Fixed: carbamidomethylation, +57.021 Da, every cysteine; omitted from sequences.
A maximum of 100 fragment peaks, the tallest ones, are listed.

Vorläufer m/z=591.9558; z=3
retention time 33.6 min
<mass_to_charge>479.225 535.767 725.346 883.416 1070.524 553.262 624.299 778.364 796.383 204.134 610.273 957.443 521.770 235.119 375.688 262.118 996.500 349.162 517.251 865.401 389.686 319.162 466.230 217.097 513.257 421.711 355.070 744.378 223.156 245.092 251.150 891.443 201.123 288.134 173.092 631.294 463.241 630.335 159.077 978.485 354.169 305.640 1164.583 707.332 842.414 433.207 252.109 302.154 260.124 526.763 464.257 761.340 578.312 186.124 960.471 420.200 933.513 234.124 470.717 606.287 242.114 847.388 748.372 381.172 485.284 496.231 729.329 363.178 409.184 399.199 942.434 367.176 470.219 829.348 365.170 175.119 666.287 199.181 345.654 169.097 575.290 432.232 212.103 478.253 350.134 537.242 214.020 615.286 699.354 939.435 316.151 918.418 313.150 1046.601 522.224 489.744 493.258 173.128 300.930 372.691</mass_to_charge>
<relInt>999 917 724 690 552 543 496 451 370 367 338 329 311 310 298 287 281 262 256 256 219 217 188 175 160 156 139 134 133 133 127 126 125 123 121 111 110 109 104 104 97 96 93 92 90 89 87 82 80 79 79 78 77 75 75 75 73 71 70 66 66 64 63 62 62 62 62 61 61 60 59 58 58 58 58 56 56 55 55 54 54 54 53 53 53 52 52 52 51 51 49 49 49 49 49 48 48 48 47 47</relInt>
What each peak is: {"204.134": "y(2) +GK", "319.162": "y(3) +D", "466.230": "y(4) +F", "553.262": "y(5) +S", "624.299": "y(6) +A", "725.346": "y(7) +T", "363.178": "y(7)^2", "796.383": "y(8) +A", "883.416": "y(9) +S", "996.500": "y(10) +L", "1164.583": "y(12) +PA", "262.118": "b(2) +FN", "496.231": "b(4) +PH", "610.273": "b(5) +N", "305.640": "b(5)^2", "707.332": "b(6) +P", "354.169": "b(6)^2", "778.364": "b(7) +A", "389.686": "b(7)^2", "891.443": "b(8) +L", "978.485": "b(9) +S", "489.744": "b(9)^2", "186.124": "y(2)-H2O", "606.287": "y(6)-H2O", "865.401": "y(9)-H2O", "433.207": "y(9)-H2O^2", "245.092": "b(2)-NH3", "345.654": "b(6)-NH3^2", "761.340": "b(7)-NH3", "381.172": "b(7)-NH3^2", "960.471": "b(9)-H2O", "234.124": "a(2)", "159.077": "internal SA", "169.097": "internal PA", "173.092": "internal AT", "173.128": "internal LS-CO", "201.123": "internal LS", "212.103": "internal NP", "235.119": "internal PH", "242.114": "internal SAT-H2O", "252.109": "internal HN", "260.124": "internal SAT", "349.162": "internal NPH", "350.134": "internal SFD", "420.200": "internal HNPA", "517.251": "internal PHNPA", "630.335": "internal PHNPAL"}
Best match: FNPHNPALSATASFDGK
Certainty: high
Lower-ranked matches: none
Elemental formula: C79H116N22O25; Calculated mass: 1772.8482 Da; Precursor error: -1.5 ppm; Share of listed intensity explained: 56%; Backbone bonds with an ion: 13 of 16; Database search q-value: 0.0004; Observed mass: 1772.846 Da

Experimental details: Conditions of this sample: organism: Botrytis cinerea; strain: B05.10; material: mycelium; genotype: wild type; medium: YEPD; extract: anti-lactyllysine enriched tryptic peptides. Protein cleavage by trypsin. Instrument: Q Exactive HF, HCD.